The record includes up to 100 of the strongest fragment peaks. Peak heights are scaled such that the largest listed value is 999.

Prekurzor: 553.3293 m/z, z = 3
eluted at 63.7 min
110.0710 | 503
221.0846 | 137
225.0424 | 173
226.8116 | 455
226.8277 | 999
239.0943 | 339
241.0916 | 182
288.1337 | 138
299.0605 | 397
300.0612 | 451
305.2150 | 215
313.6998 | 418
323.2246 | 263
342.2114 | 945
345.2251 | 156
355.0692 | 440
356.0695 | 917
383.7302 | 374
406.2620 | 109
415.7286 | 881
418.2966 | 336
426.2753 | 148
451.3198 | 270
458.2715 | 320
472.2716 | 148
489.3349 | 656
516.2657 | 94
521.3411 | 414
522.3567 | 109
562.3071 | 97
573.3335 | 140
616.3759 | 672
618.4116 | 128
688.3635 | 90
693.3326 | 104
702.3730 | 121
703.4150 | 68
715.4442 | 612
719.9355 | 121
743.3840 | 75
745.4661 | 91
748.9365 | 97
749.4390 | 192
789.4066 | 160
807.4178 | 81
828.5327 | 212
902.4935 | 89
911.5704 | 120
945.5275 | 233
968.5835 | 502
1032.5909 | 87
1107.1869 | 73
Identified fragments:
616.3759 → y6
715.4442 → y7 +V
828.5327 → y8 +I
1032.5909 → y10 +GM(ox)
418.2966 → b1 +(tmtpro)-I
489.3349 → b2 +A
313.6998 → b3^2+ +H
342.2114 → b4^2+ +G
415.7286 → b5^2+ +M(ox)
472.2716 → b6^2+ +I
911.5704 → y9-CH4SO
968.5835 → y10-CH4SO
110.0710 → imm(H)
305.2150 → tag ion
Best match: (tmtpro)-IAHGM(ox)IVGALISR - confident
Elemental formula: C67[13C]7H129N19[15N]2O19S; Calculated monoisotopic mass: 1656.9670 Da; Precursor error: -0.6 ppm; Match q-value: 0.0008; Species: Bdellovibrio bacteriovorus; Residues whose order the peaks leave open: G8-R13

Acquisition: The sample was prepared from Bdellovibrio bacteriovorus HD100. Recorded for this sample: strain: HD100 and K-12 MG1655; material: cell pellet; genotype: wild type; medium: Ca/HEPES buffer. Digestion: trypsin. Analysis was carried out on Orbitrap Fusion Lumos.